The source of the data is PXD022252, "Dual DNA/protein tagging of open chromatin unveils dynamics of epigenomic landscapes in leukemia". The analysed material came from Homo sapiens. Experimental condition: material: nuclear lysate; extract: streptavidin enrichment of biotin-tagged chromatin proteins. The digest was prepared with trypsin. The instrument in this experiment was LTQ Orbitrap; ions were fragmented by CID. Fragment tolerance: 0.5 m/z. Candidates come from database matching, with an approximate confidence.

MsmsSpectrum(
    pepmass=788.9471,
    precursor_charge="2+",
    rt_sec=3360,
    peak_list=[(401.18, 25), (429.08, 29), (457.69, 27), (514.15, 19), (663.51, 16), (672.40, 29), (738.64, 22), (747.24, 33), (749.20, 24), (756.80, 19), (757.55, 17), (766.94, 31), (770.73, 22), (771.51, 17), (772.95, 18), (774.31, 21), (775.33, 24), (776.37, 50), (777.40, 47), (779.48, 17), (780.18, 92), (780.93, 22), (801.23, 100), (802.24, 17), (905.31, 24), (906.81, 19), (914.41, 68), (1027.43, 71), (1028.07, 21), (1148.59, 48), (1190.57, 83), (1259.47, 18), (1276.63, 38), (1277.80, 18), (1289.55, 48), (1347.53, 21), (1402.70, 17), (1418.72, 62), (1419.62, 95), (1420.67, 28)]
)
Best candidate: [+229.1629]-AQNEEILYVLR
How sure: 0.99
Elemental formula: C68[13C]4H118N17[15N]O21
Error: -1.7 ppm
Explained intensity: 56%
Cleavages seen: 9 of 10
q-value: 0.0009
Organism: Homo sapiens
Observed mass: 1575.880 Da
Order taken from the database: N3-E4
What each peak is: 801.23 (b5) | 780.18 (precursor-18^2) | 1190.57 (b8) | 1027.43 (b7) | 914.41 (b6) | 776.37 (y6) | 1148.59 (y9) | 1289.55 (b9) | 1276.63 (y10) | 429.08 (b2) | 672.40 (b4) | 401.18 (a2) | 905.31 (y7) | 1259.47 (y10-17) | 1277.80 (y10 isotope) | 1402.70 (b10) | 802.24 (b5 isotope) | 663.51 (y5)